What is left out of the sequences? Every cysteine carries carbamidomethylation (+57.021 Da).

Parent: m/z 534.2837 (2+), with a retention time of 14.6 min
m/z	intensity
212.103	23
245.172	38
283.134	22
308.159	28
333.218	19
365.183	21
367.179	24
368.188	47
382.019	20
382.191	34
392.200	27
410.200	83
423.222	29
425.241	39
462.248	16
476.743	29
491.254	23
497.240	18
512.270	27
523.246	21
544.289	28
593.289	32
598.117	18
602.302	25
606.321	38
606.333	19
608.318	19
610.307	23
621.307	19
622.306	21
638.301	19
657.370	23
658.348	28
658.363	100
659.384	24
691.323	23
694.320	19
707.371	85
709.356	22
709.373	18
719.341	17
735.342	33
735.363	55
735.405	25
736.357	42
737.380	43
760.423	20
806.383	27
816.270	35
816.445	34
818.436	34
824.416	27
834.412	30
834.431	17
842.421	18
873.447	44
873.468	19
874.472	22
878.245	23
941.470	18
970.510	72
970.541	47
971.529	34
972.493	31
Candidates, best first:
1. PPGGTPVEVSK - 99%
Mods: none
Chemical formula: C47H78N12O16
Matched intensity: 35%
Bonds covered: 7 of 10
Observed mass: 1066.553 Da
Cleavage: one end was not made by the enzyme
Order not shown by the fragments: G4-T5, P6-V7, S10-K11
Matched peaks: 212.103 [internal PGG], 333.218 [y3], 392.200 [b5-H2O], 410.200 [b5], 425.241 [internal PVEV], 462.248 [y4], 512.270 [internal PVEVS], 544.289 [y5-NH3], 606.321 [b7], 658.363 [y6], 707.371 [a8], 735.363 [b8], 816.445 [y8], 834.431 [b9], 873.468 [y9], 970.510 [y10]

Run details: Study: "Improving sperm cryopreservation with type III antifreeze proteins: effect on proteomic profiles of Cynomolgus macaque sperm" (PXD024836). The study asks how antifreeze protein III (AFP III) protects cynomolgus macaque sperm during cryopreservation. Sperm proteomes of three groups were compared: fresh sperm, sperm frozen-thawed without AFP III, and sperm frozen-thawed with 0.1 µg/ml AFP III. Conditions of this sample: organism: Macaca fascicularis; material: sperm. The digesting enzyme was trypsin. Instrument of acquisition: timsTOF Pro.